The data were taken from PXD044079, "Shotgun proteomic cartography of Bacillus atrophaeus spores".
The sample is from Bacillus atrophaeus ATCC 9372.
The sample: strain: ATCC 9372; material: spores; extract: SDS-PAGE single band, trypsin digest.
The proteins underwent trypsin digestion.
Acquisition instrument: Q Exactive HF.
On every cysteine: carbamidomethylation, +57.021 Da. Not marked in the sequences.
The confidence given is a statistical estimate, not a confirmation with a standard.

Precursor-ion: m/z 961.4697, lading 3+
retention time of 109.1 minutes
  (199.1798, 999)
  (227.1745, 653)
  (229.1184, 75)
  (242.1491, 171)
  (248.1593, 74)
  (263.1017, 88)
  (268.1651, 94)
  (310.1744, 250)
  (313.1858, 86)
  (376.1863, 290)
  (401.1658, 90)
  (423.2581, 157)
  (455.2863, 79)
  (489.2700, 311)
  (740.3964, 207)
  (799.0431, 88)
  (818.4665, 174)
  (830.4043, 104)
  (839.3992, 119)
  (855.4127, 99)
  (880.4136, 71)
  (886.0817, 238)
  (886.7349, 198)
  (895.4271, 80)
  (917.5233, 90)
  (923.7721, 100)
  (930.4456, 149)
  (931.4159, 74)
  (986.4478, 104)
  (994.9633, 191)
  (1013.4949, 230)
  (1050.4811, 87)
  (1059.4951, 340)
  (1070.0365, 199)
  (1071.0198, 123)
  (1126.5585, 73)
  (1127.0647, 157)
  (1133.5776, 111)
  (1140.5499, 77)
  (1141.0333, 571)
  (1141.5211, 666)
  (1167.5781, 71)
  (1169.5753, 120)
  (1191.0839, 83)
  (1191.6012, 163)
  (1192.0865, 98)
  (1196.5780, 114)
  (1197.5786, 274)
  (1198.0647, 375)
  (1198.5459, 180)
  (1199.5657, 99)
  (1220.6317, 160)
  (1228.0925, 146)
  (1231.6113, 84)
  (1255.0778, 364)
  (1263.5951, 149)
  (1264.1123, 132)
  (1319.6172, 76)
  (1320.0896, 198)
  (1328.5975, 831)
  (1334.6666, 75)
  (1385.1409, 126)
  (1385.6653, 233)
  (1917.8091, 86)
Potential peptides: {"ILFDLYEEAERNGYGEKDMSVLYK": 0.99}
Monoisotopic mass: 2881.3844 Da
Precursor mass error: +1.0 ppm
Explained intensity: 55%
Backbone bonds with an ion: 14 of 23
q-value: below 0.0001
Protein match: 3-hydroxyisobutyrate dehydrogenase (BATR1942_02815, A0ABM5LUM6)
Protein positions: 262-285
Organism: Bacillus atrophaeus
Measured neutral mass: 2881.387 Da
Residues the ladder does not order: A9-E10, R11-Y14, G15-K17, M19-V21, Y23-K24
Peak annotations: 199.1798 is a2 | 227.1745 is b2 | 229.1184 is internal-DL | 263.1017 is internal-FD | 310.1744 is y2 | 376.1863 is internal-LFD | 423.2581 is y3 | 489.2700 is b4 | 740.3964 is y6 | 830.4043 is y14 2+ | 855.4127 is y7 | 923.7721 is y23 3+ | 930.4456 is y16 2+ | 986.4478 is y17-NH3 2+ | 994.9633 is y17 2+ | 1050.4811 is y18-H2O 2+ | 1059.4951 is y18 2+ | 1141.0333 is y19 2+ | 1169.5753 is y10 | 1197.5786 is y20 2+ | 1255.0778 is y21 2+ | 1319.6172 is y22-H2O 2+ | 1320.0896 is y22-NH3 2+ | 1328.5975 is y22 2+ | 1385.1409 is y23 2+